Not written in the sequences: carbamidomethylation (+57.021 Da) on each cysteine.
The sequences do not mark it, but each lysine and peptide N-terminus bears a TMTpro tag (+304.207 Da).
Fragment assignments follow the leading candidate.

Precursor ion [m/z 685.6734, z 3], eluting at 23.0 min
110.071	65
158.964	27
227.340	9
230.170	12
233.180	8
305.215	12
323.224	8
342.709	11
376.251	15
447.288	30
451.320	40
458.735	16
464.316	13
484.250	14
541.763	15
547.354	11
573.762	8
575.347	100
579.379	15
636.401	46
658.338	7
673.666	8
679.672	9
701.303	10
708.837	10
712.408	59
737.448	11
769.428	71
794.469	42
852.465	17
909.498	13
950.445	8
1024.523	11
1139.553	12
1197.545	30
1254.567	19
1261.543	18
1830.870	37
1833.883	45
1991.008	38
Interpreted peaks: y1 451.320, y2 579.379, y3 636.401, y4 737.448, y5 794.469, y6 909.498, y7 1024.523, y8 1139.553, b1 376.251, b2 447.288, b3 575.347, b4 712.408, b5 769.428, b6^2 458.735, b8^2 573.762, b9 1261.543, b6-CH4SO 852.465, b9-CH4SO 1197.545, b10-CH4SO 1254.567, b11-H2O^2 701.303, a3 547.354, precursor-H2O^3 679.672, imm. H 110.071, whole tag 305.215
Rank 1: AAQHGM[Oxidation]DDDGTGQK (secure)
Mods: oxidation on M6 | Monoisotopic mass: 2053.9984 Da | Intensity explained: 72% | Bonds covered: 13 of 13 | From protein: Gelsolin (Gsn, Q68FP1) | Residues: 432-445 | Residues whose order the peaks leave open: none

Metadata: The sample originates from Rattus norvegicus. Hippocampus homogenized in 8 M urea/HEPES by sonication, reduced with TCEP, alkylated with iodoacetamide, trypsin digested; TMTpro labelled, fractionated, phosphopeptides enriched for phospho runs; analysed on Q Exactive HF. Sample details: material: hippocampus; time: aged (70 weeks old at start); tmt mix: ethanol gavage and water gavage rats; fraction: 15. The protease used was trypsin. Tandem mass spectra were obtained on Q Exactive HF.